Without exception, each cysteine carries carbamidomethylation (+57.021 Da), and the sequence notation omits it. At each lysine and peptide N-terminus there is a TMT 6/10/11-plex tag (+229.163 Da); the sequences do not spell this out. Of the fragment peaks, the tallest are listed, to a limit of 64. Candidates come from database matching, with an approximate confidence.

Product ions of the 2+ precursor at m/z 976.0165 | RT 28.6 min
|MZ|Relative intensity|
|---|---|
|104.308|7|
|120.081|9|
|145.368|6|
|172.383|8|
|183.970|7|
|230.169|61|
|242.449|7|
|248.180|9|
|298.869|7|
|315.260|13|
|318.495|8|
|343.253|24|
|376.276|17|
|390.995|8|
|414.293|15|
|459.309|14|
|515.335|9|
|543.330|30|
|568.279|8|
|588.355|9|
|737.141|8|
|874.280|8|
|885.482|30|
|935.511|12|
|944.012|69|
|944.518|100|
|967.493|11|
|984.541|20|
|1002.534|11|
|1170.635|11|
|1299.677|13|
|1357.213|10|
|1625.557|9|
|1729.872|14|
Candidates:
1) LAEINDVWEEM[+15.9949]K (99%)
Molecular formula: C81[13C]8H141N17[15N]2O27S
Calculated monoisotopic mass: 1950.0174 Da
Cleavages seen: 8 of 11
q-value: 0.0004
Organism: Gallus gallus
Annotation:
- 230.17: cleaved tag
- 315.26: a1
- 343.25: b1
- 376.28: y1
- 414.29: b2
- 515.34: a3
- 543.33: b3
- 588.36: y3-CH4SO
- 885.48: b6
- 944.01: p-CH4SO^2
- 944.52: p-CH4SO^2 isotope
- 967.49: y5
- 984.54: b7
- 1170.64: b8
- 1299.68: b9

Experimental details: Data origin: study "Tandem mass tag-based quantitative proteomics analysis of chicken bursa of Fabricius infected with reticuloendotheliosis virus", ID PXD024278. The sample was sourced from Gallus gallus. Sample details: strain: specific-pathogen-free chicken; material: bursa of Fabricius; fraction: 5. Protein digestion was performed with trypsin. MS instrument: Q Exactive Plus | fragmentation: HCD.